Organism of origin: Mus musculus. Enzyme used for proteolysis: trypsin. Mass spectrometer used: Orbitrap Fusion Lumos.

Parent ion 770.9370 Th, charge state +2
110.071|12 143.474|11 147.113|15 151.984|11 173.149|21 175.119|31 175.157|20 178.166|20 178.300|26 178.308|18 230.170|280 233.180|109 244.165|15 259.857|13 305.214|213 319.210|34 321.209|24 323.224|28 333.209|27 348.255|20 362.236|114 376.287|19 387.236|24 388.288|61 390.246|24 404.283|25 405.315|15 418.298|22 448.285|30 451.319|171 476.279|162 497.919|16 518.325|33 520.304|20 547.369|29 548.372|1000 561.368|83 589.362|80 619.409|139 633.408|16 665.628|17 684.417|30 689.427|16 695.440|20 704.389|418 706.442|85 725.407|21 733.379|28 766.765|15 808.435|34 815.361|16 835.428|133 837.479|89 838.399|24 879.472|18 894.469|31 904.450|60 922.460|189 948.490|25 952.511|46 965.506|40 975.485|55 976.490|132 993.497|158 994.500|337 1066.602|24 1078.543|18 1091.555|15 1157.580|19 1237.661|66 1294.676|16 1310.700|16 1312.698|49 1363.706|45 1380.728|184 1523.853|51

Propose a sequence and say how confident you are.
(tmtpro)-GNLDMSAPK(tmtpro) (secure)

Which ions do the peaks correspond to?
305.214 whole tag
362.236 b1
448.285 a2
451.319 y1
476.279 b2
548.372 y2
561.368 a3
589.362 b3
619.409 y3
704.389 b4
706.442 y4
835.428 b5
837.479 y5
894.469 a6
904.450 b6-H2O
922.460 b6
952.511 y6
965.506 a7
975.485 b7-H2O
993.497 b7

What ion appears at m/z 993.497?
m/z 993.497 represents b7, namely the first 7 residues (GNLDMSA), charge 1+.

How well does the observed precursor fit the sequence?
The m/z calculates to 770.9361, so the error is +1.2 ppm.